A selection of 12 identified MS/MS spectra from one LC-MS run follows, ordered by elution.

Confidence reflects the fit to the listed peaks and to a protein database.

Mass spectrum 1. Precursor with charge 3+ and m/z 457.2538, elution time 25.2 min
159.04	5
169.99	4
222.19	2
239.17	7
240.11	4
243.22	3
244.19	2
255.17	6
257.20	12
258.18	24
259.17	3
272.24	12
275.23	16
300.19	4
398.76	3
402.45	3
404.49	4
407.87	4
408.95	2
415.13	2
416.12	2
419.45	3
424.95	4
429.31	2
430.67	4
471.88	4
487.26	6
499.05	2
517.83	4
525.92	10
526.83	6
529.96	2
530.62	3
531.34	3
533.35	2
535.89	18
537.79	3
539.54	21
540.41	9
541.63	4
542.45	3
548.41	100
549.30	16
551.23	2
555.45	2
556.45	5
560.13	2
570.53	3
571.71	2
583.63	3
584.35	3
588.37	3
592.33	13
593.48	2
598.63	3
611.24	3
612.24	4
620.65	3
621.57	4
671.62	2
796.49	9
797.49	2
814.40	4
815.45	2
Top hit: WLKKPETPDQK
Est. probability: 99%
Modified residues: none
Share of listed intensity explained: 58%
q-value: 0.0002
Measured neutral mass: 1368.740 Da
Order not fixed by the main ion series: P5-E6, P8-D9, Q10-K11
Peak identities:
159.04	5	?
169.99	4	?
222.19	2	?
239.17	7	?
240.11	4	?
243.22	3	?
244.19	2	?
255.17	6	?
257.20	12	y2-H2O
258.18	24	y2-NH3
259.17	3	?
272.24	12	a2
275.23	16	y2
300.19	4	b2
398.76	3	?
402.45	3	?
404.49	4	?
407.87	4	?
408.95	2	?
415.13	2	?
416.12	2	?
419.45	3	?
424.95	4	?
429.31	2	?
430.67	4	?
471.88	4	?
487.26	6	y4
499.05	2	?
517.83	4	?
525.92	10	?
526.83	6	?
529.96	2	?
530.62	3	?
531.34	3	?
533.35	2	?
535.89	18	y9^2
537.79	3	?
539.54	21	b9-H2O^2 or b4-NH3
540.41	9	?
541.63	4	?
542.45	3	?
548.41	100	b9^2
549.30	16	?
551.23	2	?
555.45	2	?
556.45	5	b4
560.13	2	?
570.53	3	?
571.71	2	?
583.63	3	?
584.35	3	?
588.37	3	y5
592.33	13	y10^2
593.48	2	?
598.63	3	?
611.24	3	?
612.24	4	?
620.65	3	?
621.57	4	?
671.62	2	?
796.49	9	y7-H2O
797.49	2	y7-H2O+i
814.40	4	y7
815.45	2	y7+i

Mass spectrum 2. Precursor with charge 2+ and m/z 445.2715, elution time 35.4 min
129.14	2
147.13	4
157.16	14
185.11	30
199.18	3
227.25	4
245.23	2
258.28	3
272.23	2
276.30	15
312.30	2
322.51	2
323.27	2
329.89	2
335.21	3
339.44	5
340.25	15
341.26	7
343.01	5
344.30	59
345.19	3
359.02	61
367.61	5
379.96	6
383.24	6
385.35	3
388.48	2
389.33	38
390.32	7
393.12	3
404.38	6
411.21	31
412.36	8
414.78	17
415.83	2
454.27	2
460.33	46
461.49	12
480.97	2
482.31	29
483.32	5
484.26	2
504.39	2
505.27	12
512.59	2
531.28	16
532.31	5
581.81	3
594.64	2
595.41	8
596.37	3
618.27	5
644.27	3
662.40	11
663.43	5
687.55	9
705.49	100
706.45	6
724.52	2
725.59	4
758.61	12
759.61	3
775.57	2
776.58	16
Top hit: IASLTSGLK
Est. probability: 99%
Modified residues: none
Share of listed intensity explained: 40%
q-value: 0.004
Measured neutral mass: 888.528 Da
Order not fixed by the main ion series: S6-L8
Peak identities:
129.14	2	y1-H2O
147.13	4	y1
157.16	14	a2
185.11	30	b2
199.18	3	?
227.25	4	?
245.23	2	?
258.28	3	?
272.23	2	b3
276.30	15	?
312.30	2	?
322.51	2	?
323.27	2	?
329.89	2	?
335.21	3	?
339.44	5	?
340.25	15	?
341.26	7	?
343.01	5	?
344.30	59	y7-H2O^2
345.19	3	?
359.02	61	?
367.61	5	?
379.96	6	?
383.24	6	?
385.35	3	b4
388.48	2	?
389.33	38	?
390.32	7	?
393.12	3	?
404.38	6	y4
411.21	31	?
412.36	8	?
414.78	17	?
415.83	2	?
454.27	2	?
460.33	46	?
461.49	12	?
480.97	2	?
482.31	29	?
483.32	5	?
484.26	2	?
504.39	2	?
505.27	12	y5
512.59	2	?
531.28	16	?
532.31	5	?
581.81	3	?
594.64	2	?
595.41	8	?
596.37	3	?
618.27	5	?
644.27	3	?
662.40	11	?
663.43	5	?
687.55	9	y7-H2O
705.49	100	y7
706.45	6	y7+i
724.52	2	?
725.59	4	b8-H2O
758.61	12	y8-H2O
759.61	3	?
775.57	2	?
776.58	16	y8

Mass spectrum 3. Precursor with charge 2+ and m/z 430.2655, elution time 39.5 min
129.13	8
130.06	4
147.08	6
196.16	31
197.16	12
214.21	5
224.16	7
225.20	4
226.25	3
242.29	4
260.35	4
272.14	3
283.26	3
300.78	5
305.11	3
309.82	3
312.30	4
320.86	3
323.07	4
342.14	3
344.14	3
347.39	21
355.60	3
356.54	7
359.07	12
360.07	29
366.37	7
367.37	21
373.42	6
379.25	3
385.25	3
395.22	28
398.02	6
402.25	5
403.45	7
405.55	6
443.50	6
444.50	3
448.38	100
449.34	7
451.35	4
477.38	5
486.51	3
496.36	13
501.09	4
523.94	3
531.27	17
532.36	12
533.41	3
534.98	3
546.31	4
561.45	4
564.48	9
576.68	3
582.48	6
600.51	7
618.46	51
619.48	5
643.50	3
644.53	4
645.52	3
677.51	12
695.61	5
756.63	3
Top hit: QIGLTSLK
Est. probability: 99%
Modified residues: none
Share of listed intensity explained: 45%
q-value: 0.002
Measured neutral mass: 858.516 Da
Order not fixed by the main ion series: Q1-I2
Peak identities:
129.13	8	y1-H2O
130.06	4	?
147.08	6	y1
196.16	31	?
197.16	12	?
214.21	5	a2
224.16	7	b2-H2O
225.20	4	?
226.25	3	?
242.29	4	?
260.35	4	y2
272.14	3	?
283.26	3	?
300.78	5	?
305.11	3	?
309.82	3	?
312.30	4	?
320.86	3	?
323.07	4	?
342.14	3	?
344.14	3	?
347.39	21	y3
355.60	3	?
356.54	7	?
359.07	12	?
360.07	29	?
366.37	7	?
367.37	21	?
373.42	6	?
379.25	3	?
385.25	3	?
395.22	28	b4-NH3
398.02	6	?
402.25	5	?
403.45	7	?
405.55	6	?
443.50	6	?
444.50	3	?
448.38	100	y4
449.34	7	y4+i
451.35	4	?
477.38	5	?
486.51	3	?
496.36	13	b5-NH3
501.09	4	?
523.94	3	?
531.27	17	?
532.36	12	?
533.41	3	?
534.98	3	?
546.31	4	?
561.45	4	y5
564.48	9	?
576.68	3	?
582.48	6	b6-H2O
600.51	7	?
618.46	51	y6
619.48	5	y6+i
643.50	3	?
644.53	4	?
645.52	3	?
677.51	12	?
695.61	5	?
756.63	3	?

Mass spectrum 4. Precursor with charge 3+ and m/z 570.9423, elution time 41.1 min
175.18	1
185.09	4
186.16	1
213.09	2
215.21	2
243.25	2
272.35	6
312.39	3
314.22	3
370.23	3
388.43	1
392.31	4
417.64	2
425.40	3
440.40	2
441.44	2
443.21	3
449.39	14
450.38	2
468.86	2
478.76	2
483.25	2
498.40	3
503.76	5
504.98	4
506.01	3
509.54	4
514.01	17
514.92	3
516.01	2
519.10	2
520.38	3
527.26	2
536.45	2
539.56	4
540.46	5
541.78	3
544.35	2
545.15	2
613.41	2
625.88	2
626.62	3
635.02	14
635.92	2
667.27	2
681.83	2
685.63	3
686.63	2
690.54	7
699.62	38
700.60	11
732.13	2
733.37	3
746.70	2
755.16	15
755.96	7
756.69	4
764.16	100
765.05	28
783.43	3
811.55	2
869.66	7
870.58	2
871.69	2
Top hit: ALEEELENPM(+15.99)NIHR
Est. probability: 99%
Modified residues: oxidation on M10
Share of listed intensity explained: 56%
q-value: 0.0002
Measured neutral mass: 1709.805 Da
Order not fixed by the main ion series: A1-L2, E5-L6, P9-M10, N11-I12, H13-R14
Peak identities:
175.18	1	?
185.09	4	b2
186.16	1	?
213.09	2	?
215.21	2	?
243.25	2	?
272.35	6	?
312.39	3	y2
314.22	3	b3
370.23	3	?
388.43	1	?
392.31	4	?
417.64	2	?
425.40	3	?
440.40	2	?
441.44	2	?
443.21	3	b4
449.39	14	y7^2
450.38	2	?
468.86	2	?
478.76	2	?
483.25	2	?
498.40	3	?
503.76	5	?
504.98	4	?
506.01	3	?
509.54	4	?
514.01	17	y8^2
514.92	3	?
516.01	2	?
519.10	2	?
520.38	3	?
527.26	2	?
536.45	2	?
539.56	4	y4
540.46	5	?
541.78	3	?
544.35	2	?
545.15	2	?
613.41	2	?
625.88	2	?
626.62	3	?
635.02	14	y10^2 or b11-H2O^2
635.92	2	?
667.27	2	?
681.83	2	?
685.63	3	?
686.63	2	?
690.54	7	?
699.62	38	y11^2
700.60	11	?
732.13	2	?
733.37	3	?
746.70	2	?
755.16	15	y12-H2O^2
755.96	7	?
756.69	4	?
764.16	100	y12^2
765.05	28	?
783.43	3	y6
811.55	2	?
869.66	7	?
870.58	2	?
871.69	2	?

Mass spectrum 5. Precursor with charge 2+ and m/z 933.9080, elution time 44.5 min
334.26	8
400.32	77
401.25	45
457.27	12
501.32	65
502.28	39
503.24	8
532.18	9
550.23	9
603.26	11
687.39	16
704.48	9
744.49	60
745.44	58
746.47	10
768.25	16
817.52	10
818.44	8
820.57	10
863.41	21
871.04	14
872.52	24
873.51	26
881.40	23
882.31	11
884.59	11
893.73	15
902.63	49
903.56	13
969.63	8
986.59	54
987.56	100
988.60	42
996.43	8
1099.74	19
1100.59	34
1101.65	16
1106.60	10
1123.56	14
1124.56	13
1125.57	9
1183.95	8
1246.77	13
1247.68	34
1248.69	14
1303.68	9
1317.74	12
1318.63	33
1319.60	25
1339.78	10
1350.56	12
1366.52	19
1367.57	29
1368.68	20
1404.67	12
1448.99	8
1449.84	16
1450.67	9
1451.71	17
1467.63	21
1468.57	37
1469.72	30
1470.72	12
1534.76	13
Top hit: M(+15.99)DASEAM(+15.99)INQGWTPQR
Est. probability: 99%
Modified residues: oxidation on M1 and oxidation on M7
Share of listed intensity explained: 35%
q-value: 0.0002
Measured neutral mass: 1865.801 Da
Order not fixed by the main ion series: M1-A3, S4-E5, P14-R16
Peak identities:
334.26	8	b3
400.32	77	y3
401.25	45	?
457.27	12	?
501.32	65	y4
502.28	39	?
503.24	8	?
532.18	9	b5-H2O
550.23	9	b5
603.26	11	b6-H2O
687.39	16	y5
704.48	9	?
744.49	60	y6
745.44	58	?
746.47	10	?
768.25	16	b7
817.52	10	?
818.44	8	?
820.57	10	?
863.41	21	b8-H2O
871.04	14	?
872.52	24	y7
873.51	26	?
881.40	23	b8
882.31	11	b8+i
884.59	11	?
893.73	15	?
902.63	49	?
903.56	13	?
969.63	8	?
986.59	54	y8
987.56	100	?
988.60	42	?
996.43	8	?
1099.74	19	y9
1100.59	34	?
1101.65	16	?
1106.60	10	?
1123.56	14	b10
1124.56	13	?
1125.57	9	?
1183.95	8	?
1246.77	13	y10
1247.68	34	?
1248.69	14	?
1303.68	9	?
1317.74	12	y11
1318.63	33	?
1319.60	25	?
1339.78	10	?
1350.56	12	?
1366.52	19	b12
1367.57	29	?
1368.68	20	?
1404.67	12	?
1448.99	8	?
1449.84	16	?
1450.67	9	?
1451.71	17	?
1467.63	21	b13
1468.57	37	?
1469.72	30	?
1470.72	12	?
1534.76	13	?

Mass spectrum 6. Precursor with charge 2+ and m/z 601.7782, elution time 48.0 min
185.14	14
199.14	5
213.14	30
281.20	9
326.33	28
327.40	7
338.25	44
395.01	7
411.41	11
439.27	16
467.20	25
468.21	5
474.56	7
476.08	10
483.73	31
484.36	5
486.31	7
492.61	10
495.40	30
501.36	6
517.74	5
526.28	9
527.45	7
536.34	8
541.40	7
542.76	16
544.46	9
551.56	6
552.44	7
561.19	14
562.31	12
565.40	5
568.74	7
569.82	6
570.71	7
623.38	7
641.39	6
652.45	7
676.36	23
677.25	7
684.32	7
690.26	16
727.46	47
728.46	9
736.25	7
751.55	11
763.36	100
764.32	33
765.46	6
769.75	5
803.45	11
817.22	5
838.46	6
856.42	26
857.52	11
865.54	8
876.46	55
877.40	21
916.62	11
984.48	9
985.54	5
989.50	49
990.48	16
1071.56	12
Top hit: MSQEFLEYR
Est. probability: 99%
Modified residues: none
Share of listed intensity explained: 28%
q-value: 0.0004
Measured neutral mass: 1201.542 Da
Order not fixed by the main ion series: Y8-R9
Peak identities:
185.14	14	?
199.14	5	?
213.14	30	?
281.20	9	?
326.33	28	?
327.40	7	?
338.25	44	y2
395.01	7	?
411.41	11	?
439.27	16	?
467.20	25	y3
468.21	5	y3+i
474.56	7	?
476.08	10	b4
483.73	31	y7-H2O^2
484.36	5	?
486.31	7	?
492.61	10	?
495.40	30	?
501.36	6	?
517.74	5	?
526.28	9	?
527.45	7	?
536.34	8	y8^2
541.40	7	?
542.76	16	?
544.46	9	?
551.56	6	?
552.44	7	?
561.19	14	?
562.31	12	?
565.40	5	?
568.74	7	?
569.82	6	?
570.71	7	?
623.38	7	b5
641.39	6	?
652.45	7	?
676.36	23	?
677.25	7	?
684.32	7	?
690.26	16	?
727.46	47	y5
728.46	9	y5+i
736.25	7	b6
751.55	11	?
763.36	100	?
764.32	33	?
765.46	6	?
769.75	5	?
803.45	11	?
817.22	5	?
838.46	6	y6-H2O
856.42	26	y6
857.52	11	y6+i
865.54	8	b7
876.46	55	?
877.40	21	?
916.62	11	?
984.48	9	y7
985.54	5	y7+i
989.50	49	?
990.48	16	?
1071.56	12	y8

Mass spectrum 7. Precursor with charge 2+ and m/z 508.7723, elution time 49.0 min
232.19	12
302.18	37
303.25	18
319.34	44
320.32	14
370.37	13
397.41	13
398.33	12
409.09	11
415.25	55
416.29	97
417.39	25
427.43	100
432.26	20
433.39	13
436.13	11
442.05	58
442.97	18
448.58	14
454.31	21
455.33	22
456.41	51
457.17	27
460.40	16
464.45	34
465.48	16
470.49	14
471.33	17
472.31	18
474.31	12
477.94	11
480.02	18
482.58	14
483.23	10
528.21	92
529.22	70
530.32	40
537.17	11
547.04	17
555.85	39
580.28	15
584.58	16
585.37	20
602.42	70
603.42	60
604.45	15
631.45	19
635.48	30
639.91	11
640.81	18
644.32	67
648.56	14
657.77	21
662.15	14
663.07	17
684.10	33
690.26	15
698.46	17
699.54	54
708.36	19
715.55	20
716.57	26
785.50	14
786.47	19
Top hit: DGELIGLSGR
Est. probability: 99%
Modified residues: none
Share of listed intensity explained: 25%
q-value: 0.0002
Measured neutral mass: 1015.530 Da
Order not fixed by the main ion series: D1-E3, G9-R10
Peak identities:
232.19	12	y2
302.18	37	b3
303.25	18	?
319.34	44	y3
320.32	14	?
370.37	13	?
397.41	13	?
398.33	12	?
409.09	11	?
415.25	55	b4
416.29	97	?
417.39	25	?
427.43	100	?
432.26	20	y4
433.39	13	?
436.13	11	?
442.05	58	?
442.97	18	?
448.58	14	?
454.31	21	?
455.33	22	?
456.41	51	?
457.17	27	?
460.40	16	?
464.45	34	?
465.48	16	?
470.49	14	?
471.33	17	y5-H2O
472.31	18	y5-NH3
474.31	12	?
477.94	11	?
480.02	18	?
482.58	14	?
483.23	10	?
528.21	92	b5
529.22	70	?
530.32	40	?
537.17	11	?
547.04	17	?
555.85	39	?
580.28	15	?
584.58	16	?
585.37	20	b6
602.42	70	y6
603.42	60	?
604.45	15	?
631.45	19	?
635.48	30	?
639.91	11	?
640.81	18	?
644.32	67	?
648.56	14	?
657.77	21	?
662.15	14	?
663.07	17	?
684.10	33	?
690.26	15	?
698.46	17	b7
699.54	54	?
708.36	19	?
715.55	20	y7
716.57	26	?
785.50	14	b8
786.47	19	?

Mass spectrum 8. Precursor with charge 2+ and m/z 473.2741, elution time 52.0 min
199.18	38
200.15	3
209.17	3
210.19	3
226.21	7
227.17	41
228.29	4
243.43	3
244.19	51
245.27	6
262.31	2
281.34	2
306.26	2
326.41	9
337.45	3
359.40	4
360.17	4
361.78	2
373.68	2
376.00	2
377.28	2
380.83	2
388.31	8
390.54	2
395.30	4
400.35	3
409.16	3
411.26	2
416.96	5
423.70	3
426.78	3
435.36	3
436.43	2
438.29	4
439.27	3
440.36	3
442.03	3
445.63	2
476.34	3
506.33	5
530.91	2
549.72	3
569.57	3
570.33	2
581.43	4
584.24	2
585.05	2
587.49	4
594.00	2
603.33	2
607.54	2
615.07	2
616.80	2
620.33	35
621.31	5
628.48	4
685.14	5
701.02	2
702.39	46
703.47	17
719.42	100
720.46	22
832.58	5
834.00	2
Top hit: LLVNFDPK
Est. probability: 99%
Modified residues: none
Share of listed intensity explained: 74%
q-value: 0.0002
Measured neutral mass: 944.534 Da
Order not fixed by the main ion series: P7-K8
Peak identities:
199.18	38	a2
200.15	3	?
209.17	3	b2-H2O
210.19	3	?
226.21	7	y2-H2O
227.17	41	b2
228.29	4	?
243.43	3	?
244.19	51	y2
245.27	6	?
262.31	2	?
281.34	2	?
306.26	2	?
326.41	9	b3
337.45	3	?
359.40	4	?
360.17	4	?
361.78	2	?
373.68	2	?
376.00	2	?
377.28	2	?
380.83	2	?
388.31	8	?
390.54	2	?
395.30	4	?
400.35	3	?
409.16	3	?
411.26	2	?
416.96	5	?
423.70	3	?
426.78	3	?
435.36	3	?
436.43	2	?
438.29	4	?
439.27	3	?
440.36	3	b4
442.03	3	?
445.63	2	?
476.34	3	?
506.33	5	y4
530.91	2	?
549.72	3	?
569.57	3	?
570.33	2	?
581.43	4	?
584.24	2	?
585.05	2	?
587.49	4	b5
594.00	2	?
603.33	2	y5-NH3
607.54	2	?
615.07	2	?
616.80	2	?
620.33	35	y5
621.31	5	y5+i
628.48	4	?
685.14	5	?
701.02	2	?
702.39	46	b6
703.47	17	b6+i
719.42	100	y6
720.46	22	y6+i
832.58	5	y7
834.00	2	?

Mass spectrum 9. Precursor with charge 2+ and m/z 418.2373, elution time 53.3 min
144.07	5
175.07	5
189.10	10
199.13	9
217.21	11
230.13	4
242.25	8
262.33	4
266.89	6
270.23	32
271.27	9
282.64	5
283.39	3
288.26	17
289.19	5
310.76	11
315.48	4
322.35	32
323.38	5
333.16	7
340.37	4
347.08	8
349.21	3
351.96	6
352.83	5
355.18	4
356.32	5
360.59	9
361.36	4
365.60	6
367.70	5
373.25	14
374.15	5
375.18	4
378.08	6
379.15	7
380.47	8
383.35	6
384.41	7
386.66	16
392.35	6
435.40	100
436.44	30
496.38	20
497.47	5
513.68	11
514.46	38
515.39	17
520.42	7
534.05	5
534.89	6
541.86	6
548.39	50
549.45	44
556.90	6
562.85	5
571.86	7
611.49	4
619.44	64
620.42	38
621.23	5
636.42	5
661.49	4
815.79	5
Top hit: DTALLFR
Est. probability: 99%
Modified residues: none
Share of listed intensity explained: 57%
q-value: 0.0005
Measured neutral mass: 834.460 Da
Order not fixed by the main ion series: D1-T2
Peak identities:
144.07	5	?
175.07	5	?
189.10	10	a2
199.13	9	b2-H2O
217.21	11	b2
230.13	4	?
242.25	8	?
262.33	4	?
266.89	6	?
270.23	32	b3-H2O
271.27	9	?
282.64	5	?
283.39	3	?
288.26	17	b3
289.19	5	?
310.76	11	?
315.48	4	?
322.35	32	y2
323.38	5	?
333.16	7	?
340.37	4	?
347.08	8	?
349.21	3	?
351.96	6	?
352.83	5	?
355.18	4	?
356.32	5	?
360.59	9	?
361.36	4	?
365.60	6	?
367.70	5	?
373.25	14	a4
374.15	5	?
375.18	4	?
378.08	6	?
379.15	7	?
380.47	8	?
383.35	6	b4-H2O
384.41	7	?
386.66	16	?
392.35	6	?
435.40	100	y3
436.44	30	y3+i
496.38	20	b5-H2O
497.47	5	b5-H2O+i
513.68	11	?
514.46	38	b5
515.39	17	b5+i
520.42	7	?
534.05	5	?
534.89	6	?
541.86	6	?
548.39	50	y4
549.45	44	?
556.90	6	?
562.85	5	?
571.86	7	?
611.49	4	?
619.44	64	y5
620.42	38	?
621.23	5	?
636.42	5	?
661.49	4	b6
815.79	5	?

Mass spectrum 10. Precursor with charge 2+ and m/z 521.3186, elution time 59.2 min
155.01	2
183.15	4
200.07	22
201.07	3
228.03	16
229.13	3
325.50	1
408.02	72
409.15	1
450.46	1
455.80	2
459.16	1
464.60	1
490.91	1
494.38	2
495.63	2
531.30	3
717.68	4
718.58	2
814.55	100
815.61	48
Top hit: NLPSVTGLLK
Est. probability: 90%
Modified residues: none
Share of listed intensity explained: 92%
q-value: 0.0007
Measured neutral mass: 1040.623 Da
Order not fixed by the main ion series: N1-L2, S4-V5, T6-K10
Peak identities:
155.01	2	?
183.15	4	?
200.07	22	a2
201.07	3	?
228.03	16	b2
229.13	3	?
325.50	1	?
408.02	72	y8^2
409.15	1	?
450.46	1	?
455.80	2	?
459.16	1	?
464.60	1	?
490.91	1	?
494.38	2	?
495.63	2	?
531.30	3	y5
717.68	4	y7
718.58	2	y7+i
814.55	100	y8
815.61	48	y8+i

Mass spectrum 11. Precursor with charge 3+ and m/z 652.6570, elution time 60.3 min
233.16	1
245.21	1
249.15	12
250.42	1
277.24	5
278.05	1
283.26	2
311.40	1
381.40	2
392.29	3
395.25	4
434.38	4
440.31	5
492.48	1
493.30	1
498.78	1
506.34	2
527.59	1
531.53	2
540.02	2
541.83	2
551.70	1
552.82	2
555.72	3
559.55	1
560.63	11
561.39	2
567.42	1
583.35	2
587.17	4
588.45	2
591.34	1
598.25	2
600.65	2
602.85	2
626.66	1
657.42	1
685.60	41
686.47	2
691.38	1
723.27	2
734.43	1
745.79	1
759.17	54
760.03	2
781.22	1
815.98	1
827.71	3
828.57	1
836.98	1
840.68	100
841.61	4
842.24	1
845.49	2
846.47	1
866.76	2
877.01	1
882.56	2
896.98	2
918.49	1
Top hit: YLYFVC(+57.02)NEPGRPWVR
Est. probability: 99%
Modified residues: carbamidomethylation on C6
Share of listed intensity explained: 75%
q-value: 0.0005
Measured neutral mass: 1954.949 Da
Order not fixed by the main ion series: V5-C6, N7-E8, P9-R15
Peak identities:
233.16	1	?
245.21	1	?
249.15	12	a2
250.42	1	?
277.24	5	b2
278.05	1	?
283.26	2	?
311.40	1	?
381.40	2	?
392.29	3	?
395.25	4	?
434.38	4	y7^2
440.31	5	b3
492.48	1	?
493.30	1	?
498.78	1	?
506.34	2	?
527.59	1	?
531.53	2	?
540.02	2	?
541.83	2	?
551.70	1	?
552.82	2	?
555.72	3	y9^2
559.55	1	?
560.63	11	y13^3
561.39	2	?
567.42	1	?
583.35	2	?
587.17	4	b4
588.45	2	?
591.34	1	?
598.25	2	?
600.65	2	?
602.85	2	?
626.66	1	?
657.42	1	?
685.60	41	y11^2
686.47	2	?
691.38	1	?
723.27	2	?
734.43	1	?
745.79	1	?
759.17	54	y12^2
760.03	2	?
781.22	1	?
815.98	1	?
827.71	3	?
828.57	1	?
836.98	1	?
840.68	100	y13^2
841.61	4	?
842.24	1	?
845.49	2	?
846.47	1	?
866.76	2	?
877.01	1	?
882.56	2	?
896.98	2	y14^2
918.49	1	?

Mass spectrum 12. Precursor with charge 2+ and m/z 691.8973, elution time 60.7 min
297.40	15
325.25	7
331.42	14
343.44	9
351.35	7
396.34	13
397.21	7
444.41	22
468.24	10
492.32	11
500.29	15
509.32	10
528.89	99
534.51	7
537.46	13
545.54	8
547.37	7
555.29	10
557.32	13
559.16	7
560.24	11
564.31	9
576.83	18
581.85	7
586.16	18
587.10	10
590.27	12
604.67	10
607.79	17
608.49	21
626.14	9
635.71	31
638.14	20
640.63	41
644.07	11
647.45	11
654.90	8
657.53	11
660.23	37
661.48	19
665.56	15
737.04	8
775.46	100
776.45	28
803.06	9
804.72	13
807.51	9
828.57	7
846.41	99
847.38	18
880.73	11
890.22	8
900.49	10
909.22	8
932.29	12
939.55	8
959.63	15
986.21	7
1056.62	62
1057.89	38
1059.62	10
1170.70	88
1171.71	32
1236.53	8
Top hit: LVGGPLADTDIALK
Est. probability: 99%
Modified residues: none
Share of listed intensity explained: 57%
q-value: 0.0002
Measured neutral mass: 1381.780 Da
Order not fixed by the main ion series: D8-D10, A12-K14
Peak identities:
297.40	15	?
325.25	7	?
331.42	14	y3
343.44	9	?
351.35	7	?
396.34	13	a5
397.21	7	?
444.41	22	y4
468.24	10	?
492.32	11	?
500.29	15	?
509.32	10	a6
528.89	99	y10^2
534.51	7	?
537.46	13	b6
545.54	8	?
547.37	7	?
555.29	10	?
557.32	13	y11^2
559.16	7	?
560.24	11	?
564.31	9	?
576.83	18	?
581.85	7	?
586.16	18	y12^2
587.10	10	?
590.27	12	?
604.67	10	?
607.79	17	?
608.49	21	b7
626.14	9	?
635.71	31	y13^2
638.14	20	?
640.63	41	?
644.07	11	?
647.45	11	?
654.90	8	?
657.53	11	?
660.23	37	?
661.48	19	?
665.56	15	?
737.04	8	?
775.46	100	y7
776.45	28	y7+i
803.06	9	?
804.72	13	?
807.51	9	?
828.57	7	y8-H2O
846.41	99	y8
847.38	18	y8+i
880.73	11	?
890.22	8	?
900.49	10	?
909.22	8	?
932.29	12	?
939.55	8	b10
959.63	15	y9
986.21	7	?
1056.62	62	y10
1057.89	38	?
1059.62	10	?
1170.70	88	y12
1171.71	32	y12+i
1236.53	8	?

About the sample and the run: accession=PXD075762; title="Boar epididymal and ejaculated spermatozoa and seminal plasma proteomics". Source species: Sus scrofa domesticus. SDS protein extraction, SDS-PAGE (4-20%) cut into 20 bands, in-gel digestion, C18 zip-tip cleanup; nanoLC (PepMap C18 50 cm, 90 min gradient) on LTQ Orbitrap Velos, positive DDA top-20 CID. The sample: strain: Pietrain; material: ejaculated spermatozoa; health: mature fertile; fraction: gel band 3; extract: SDS extraction, SDS-PAGE in-gel tryptic digest. Proteolysis: trypsin. Precursors were fragmented using CID; instrument: LTQ Orbitrap Velos. Fragment masses are of low resolution, good to about 0.5 m/z.